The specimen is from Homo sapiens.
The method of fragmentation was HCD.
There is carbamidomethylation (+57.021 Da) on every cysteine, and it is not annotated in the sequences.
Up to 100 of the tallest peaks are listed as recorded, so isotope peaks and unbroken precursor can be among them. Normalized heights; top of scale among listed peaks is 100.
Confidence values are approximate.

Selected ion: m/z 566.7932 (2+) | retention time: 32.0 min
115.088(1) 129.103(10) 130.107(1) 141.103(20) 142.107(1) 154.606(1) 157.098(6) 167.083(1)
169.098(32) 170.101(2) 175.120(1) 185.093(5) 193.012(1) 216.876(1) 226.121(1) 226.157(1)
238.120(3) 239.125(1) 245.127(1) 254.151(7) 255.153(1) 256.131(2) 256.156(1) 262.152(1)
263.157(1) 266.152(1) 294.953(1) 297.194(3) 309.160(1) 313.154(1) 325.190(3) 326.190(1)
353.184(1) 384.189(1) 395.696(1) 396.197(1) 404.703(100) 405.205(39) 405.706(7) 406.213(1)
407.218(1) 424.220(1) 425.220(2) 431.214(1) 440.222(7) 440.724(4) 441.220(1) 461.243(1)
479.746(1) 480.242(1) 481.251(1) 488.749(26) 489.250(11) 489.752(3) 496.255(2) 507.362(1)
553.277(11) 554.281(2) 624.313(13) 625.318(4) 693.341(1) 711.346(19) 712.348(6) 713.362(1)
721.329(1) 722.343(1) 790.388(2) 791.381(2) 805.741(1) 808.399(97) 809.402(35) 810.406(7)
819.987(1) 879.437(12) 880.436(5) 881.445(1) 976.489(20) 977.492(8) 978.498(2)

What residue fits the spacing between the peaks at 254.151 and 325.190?
Delta = 71.039; match: alanine (A) (residue mass 71.037).

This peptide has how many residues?
12 residues.

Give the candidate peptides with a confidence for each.
- GVPAPSAGAYSR (99%)

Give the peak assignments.
  404.703 y(8)(2+)
  808.399 y(8)
  405.205 y(8)(2+) iso1
  809.402 y(8) iso1
  169.098 PA internal
  488.749 y(10)(2+)
  141.103 PA-CO internal
  976.489 y(10)
  711.346 y(7)
  624.313 y(6)
  879.437 y(9)
  489.250 y(10)(2+) iso1
  553.277 y(5)
  129.103 a(2)
  977.492 y(10) iso1
  254.151 b(3)
  440.222 y(9)(2+)
  810.406 y(8) iso2
  405.706 y(8)(2+) iso2
  712.348 y(7) iso1
  157.098 b(2)
  185.093 PS internal
  880.436 y(9) iso1
  625.318 y(6) iso1
  440.724 y(9)(2+) iso1
  325.190 b(4)
  489.752 y(10)(2+) iso2
  297.194 a(4)
  238.120 APS-H2O internal
  978.498 y(10) iso2
  554.281 y(5) iso1
  170.101 PA internal iso1
  425.220 y(3)
  496.255 y(4)
  790.388 y(8)-H2O
  256.131 APS internal
  395.696 y(8)-H2O(2+)
  175.120 y(1)
  142.107 PA-CO internal iso1
  353.184 PAPS internal
  693.341 y(7)-H2O
  384.189 PSAGA internal
  262.152 y(2)
  167.083 PS-H2O internal
  424.220 PAPSA internal
  479.746 y(10)-H2O(2+)
  255.153 b(3) iso1
  266.152 PAP internal
  881.445 y(9) iso2
  431.214 y(9)-H2O(2+)
  326.190 b(4) iso1
  313.154 PSAG internal
  245.127 y(2)-NH3
  396.197 y(8)-H2O(2+) iso1
  226.157 a(3)
  130.107 a(2) iso1
  239.125 APS-H2O internal iso1
  263.157 y(2) iso1

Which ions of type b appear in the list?
b2, b3 and b4.